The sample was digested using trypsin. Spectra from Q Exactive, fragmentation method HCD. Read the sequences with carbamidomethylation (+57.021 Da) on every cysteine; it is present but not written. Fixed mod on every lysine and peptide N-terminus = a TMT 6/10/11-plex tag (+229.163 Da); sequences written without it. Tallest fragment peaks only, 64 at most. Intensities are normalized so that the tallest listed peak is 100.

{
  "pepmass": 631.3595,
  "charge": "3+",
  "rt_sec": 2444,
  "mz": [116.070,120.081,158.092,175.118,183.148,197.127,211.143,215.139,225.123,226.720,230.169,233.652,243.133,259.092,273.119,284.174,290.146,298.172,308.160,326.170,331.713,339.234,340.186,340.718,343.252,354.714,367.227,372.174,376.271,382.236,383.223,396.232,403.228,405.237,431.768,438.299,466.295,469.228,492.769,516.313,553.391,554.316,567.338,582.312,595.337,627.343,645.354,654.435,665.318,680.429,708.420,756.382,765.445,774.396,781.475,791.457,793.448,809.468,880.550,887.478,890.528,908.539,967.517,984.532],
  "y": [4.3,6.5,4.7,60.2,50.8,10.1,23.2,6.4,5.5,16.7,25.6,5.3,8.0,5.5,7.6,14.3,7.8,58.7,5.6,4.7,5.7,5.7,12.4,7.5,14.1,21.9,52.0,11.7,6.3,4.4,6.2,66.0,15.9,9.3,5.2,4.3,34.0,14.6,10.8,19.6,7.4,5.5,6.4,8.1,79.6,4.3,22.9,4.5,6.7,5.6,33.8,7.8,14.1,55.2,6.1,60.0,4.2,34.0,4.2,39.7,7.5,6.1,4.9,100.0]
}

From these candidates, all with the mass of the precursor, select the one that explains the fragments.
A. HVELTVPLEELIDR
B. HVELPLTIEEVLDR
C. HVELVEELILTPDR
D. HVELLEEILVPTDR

A - HVELTVPLEELIDR. Count the b and y ions that match: 19 for A, 10 for B, 9 for C and 9 for D.

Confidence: 0.99
Peak annotations:
158.092: y1-NH3
175.118: y1
183.148: int PL-CO
197.127: int VP
211.143: int PL
215.139: int LT
225.123: int EL-H2O
230.169: tag ion
233.652: b2^2
243.133: int EL
259.092: int EE
273.119: y2-NH3
290.146: y2
298.172: b3^2
339.234: a1
340.186: int PLE
354.714: b4^2
367.227: b1
372.174: int LEE
396.232: b5-H2O^2
403.228: y3
405.237: b5^2
438.299: a2
466.295: b2
469.228: int PLEE
492.769: y8^2
516.313: y4
567.338: a3
582.312: int PLEEL
595.337: b3
627.343: y5-H2O
645.354: y5
680.429: a4
708.420: b4
756.382: y6-H2O
774.396: y6
781.475: a5
791.457: b5-H2O
809.468: b5
880.550: a6
887.478: y7
890.528: b6-H2O
908.539: b6
984.532: y8